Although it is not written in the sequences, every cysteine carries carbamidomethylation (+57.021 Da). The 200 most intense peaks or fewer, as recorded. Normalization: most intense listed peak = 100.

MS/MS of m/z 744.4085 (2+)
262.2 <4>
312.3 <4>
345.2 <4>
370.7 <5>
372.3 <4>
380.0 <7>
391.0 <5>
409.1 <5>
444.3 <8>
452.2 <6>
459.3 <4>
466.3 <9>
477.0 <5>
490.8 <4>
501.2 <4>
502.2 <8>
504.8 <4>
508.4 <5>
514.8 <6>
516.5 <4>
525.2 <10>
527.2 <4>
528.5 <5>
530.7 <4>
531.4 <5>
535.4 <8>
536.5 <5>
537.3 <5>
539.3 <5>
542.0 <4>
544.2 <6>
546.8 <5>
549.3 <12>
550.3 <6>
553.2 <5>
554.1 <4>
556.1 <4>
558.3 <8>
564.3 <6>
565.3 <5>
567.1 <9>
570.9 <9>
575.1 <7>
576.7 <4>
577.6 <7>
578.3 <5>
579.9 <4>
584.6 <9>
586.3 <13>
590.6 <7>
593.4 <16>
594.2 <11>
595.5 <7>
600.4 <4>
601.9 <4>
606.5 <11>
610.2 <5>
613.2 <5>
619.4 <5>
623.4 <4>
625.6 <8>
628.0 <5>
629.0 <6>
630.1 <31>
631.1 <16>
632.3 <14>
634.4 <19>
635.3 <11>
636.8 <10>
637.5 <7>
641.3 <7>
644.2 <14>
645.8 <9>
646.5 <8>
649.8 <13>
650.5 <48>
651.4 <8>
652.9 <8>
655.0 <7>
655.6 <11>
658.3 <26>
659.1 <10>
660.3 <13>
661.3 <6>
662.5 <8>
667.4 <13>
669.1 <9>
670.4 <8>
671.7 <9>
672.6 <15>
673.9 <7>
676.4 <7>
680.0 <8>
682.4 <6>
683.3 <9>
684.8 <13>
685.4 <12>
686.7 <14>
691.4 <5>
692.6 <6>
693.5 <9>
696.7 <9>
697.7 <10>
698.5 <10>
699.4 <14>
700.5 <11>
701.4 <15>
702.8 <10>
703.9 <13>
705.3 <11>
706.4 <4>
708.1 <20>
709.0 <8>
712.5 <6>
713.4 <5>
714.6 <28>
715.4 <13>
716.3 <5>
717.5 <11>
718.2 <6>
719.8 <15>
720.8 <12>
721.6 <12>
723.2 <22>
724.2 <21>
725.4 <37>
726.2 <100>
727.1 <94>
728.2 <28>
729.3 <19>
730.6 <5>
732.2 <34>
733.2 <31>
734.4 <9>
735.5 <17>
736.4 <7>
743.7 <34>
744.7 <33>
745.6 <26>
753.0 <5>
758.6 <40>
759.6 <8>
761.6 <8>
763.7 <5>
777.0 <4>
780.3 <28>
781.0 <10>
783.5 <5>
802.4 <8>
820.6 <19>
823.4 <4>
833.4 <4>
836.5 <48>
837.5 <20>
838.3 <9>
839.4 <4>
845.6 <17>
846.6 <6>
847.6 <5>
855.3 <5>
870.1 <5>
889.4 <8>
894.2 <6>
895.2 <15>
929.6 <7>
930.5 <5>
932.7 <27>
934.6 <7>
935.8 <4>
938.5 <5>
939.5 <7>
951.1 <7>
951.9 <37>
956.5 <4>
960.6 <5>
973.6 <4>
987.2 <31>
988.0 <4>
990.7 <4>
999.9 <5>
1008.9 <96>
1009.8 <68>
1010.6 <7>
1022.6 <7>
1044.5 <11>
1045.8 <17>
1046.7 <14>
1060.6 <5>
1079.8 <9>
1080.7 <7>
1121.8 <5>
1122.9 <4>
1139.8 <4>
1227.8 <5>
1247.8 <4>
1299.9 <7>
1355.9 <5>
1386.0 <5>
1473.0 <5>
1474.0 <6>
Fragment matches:
ion	m/z
y2	262.2
y4-H2O	444.3
b5	466.3
a6	525.2
b6-H2O	535.4
y5	549.3
b6	553.2
b7-H2O	634.4
y6	650.5
y6 13C	651.4
precursor-H2O^2+	735.5
y8	836.5
y8 13C	837.5
b10	939.5
y10	1022.6
First choice: [Gln->pyro-Glu]-QLLAGSVSVTSLSSR [strong, 90%]
Modifications: cyclisation to pyroglutamate on the N-terminus; Formula: C63H110N18O23; Mass error: +2.2 ppm; Explained intensity: 10%; Backbone bonds with an ion: 6 of 14; Observed mass: 1486.802 Da

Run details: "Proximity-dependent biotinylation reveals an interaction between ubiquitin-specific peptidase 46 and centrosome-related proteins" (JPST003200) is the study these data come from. Taxon: Mus musculus. The sample: strain: Neuro2a; material: cells; treatment: biotin; extract: streptavidin pull-down, SDS-PAGE gel slice, in-gel trypsin digest; method: nanoLC C18, LTQ-Orbitrap Velos Pro, data-dependent CID. Digestion protease: trypsin. Fragment tolerance: 0.5 m/z.